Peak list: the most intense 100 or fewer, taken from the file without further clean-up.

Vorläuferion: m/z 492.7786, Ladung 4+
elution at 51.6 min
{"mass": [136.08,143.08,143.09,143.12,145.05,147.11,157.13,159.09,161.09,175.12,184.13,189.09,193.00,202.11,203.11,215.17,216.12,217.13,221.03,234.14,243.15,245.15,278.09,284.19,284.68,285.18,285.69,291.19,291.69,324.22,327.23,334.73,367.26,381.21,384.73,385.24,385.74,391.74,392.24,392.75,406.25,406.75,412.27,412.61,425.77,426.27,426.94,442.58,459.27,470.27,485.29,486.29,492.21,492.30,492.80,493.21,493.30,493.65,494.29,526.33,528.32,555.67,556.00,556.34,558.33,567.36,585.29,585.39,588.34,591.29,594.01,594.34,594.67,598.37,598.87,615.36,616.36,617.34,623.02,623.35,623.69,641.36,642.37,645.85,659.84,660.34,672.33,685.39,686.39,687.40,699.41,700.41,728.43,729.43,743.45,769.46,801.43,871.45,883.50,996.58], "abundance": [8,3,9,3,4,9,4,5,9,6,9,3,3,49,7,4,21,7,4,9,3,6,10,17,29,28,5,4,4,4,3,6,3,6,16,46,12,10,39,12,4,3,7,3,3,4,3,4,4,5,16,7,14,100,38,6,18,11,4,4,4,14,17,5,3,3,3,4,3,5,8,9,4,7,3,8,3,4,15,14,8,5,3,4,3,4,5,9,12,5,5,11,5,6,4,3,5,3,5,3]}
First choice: TSDVRVDAKLNKFLFSK
Match probability: 99%
Modifications: none
Elemental formula: C89H146N24O26
Calculated monoisotopic mass: 1967.0840 Da
Error: +0.7 ppm
Bonds covered: 11 of 16
Ions assigned: y1 at 147.11; a2 at 161.09; b2 at 189.09; y2 at 234.14; y3 at 381.21; y6 2+ at 385.24; y6 2+ 13C at 385.74; DVRV internal at 470.27; y14 3+ at 555.67; y14 3+ 13C at 556.00; y14 3+ 13C2 at 556.34; y15 3+ at 594.01; y15 3+ 13C at 594.34; y15 3+ 13C2 at 594.67; y10 2+ at 598.37; y10 2+ 13C at 598.87; y16 3+ at 623.02; y16 3+ 13C at 623.35; y16 3+ 13C2 at 623.69; y5 at 641.36; y5 13C at 642.37; y6 at 769.46; y7 at 883.50; y8 at 996.58

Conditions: Taxonomy: Ectocarpus siliculosus. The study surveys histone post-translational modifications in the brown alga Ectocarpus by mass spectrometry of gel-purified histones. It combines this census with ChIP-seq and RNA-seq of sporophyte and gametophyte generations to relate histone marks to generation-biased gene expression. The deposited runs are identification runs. Recorded for this sample: strain: Ec32; material: histones from isolated nuclei; extract: acid-extracted histones, SDS-PAGE gel band, protease digest. The proteins were cleaved with trypsin. Instrument: Q Exactive HF-X (fragmentation by HCD).